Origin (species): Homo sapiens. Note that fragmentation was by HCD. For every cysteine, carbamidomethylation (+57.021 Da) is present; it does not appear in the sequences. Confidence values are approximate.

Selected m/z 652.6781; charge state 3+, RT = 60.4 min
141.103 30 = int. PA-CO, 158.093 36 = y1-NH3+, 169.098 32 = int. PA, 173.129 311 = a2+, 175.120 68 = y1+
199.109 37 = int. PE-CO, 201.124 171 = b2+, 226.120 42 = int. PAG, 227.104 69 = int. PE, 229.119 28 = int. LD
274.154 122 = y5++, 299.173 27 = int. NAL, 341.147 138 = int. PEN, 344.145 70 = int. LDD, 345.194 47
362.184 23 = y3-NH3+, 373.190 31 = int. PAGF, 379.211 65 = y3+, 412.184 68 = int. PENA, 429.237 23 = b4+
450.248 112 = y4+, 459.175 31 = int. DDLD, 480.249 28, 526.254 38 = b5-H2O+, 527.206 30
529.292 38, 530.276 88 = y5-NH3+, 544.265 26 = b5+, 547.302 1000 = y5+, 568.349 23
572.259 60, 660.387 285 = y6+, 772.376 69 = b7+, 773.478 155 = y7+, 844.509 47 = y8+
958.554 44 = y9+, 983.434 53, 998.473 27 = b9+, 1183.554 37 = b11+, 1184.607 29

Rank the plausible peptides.
TVLDDLDPENALLPAGFR (confidence 99%)

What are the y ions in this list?
y1, y3, y4, y5, y6, y7, y8 and y9.

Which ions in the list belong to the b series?
b2, b4, b5, b7, b9 and b11.

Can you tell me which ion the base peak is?
Peak m/z 547.302 -> y5+: the last 5 residues (PAGFR), charge 1+.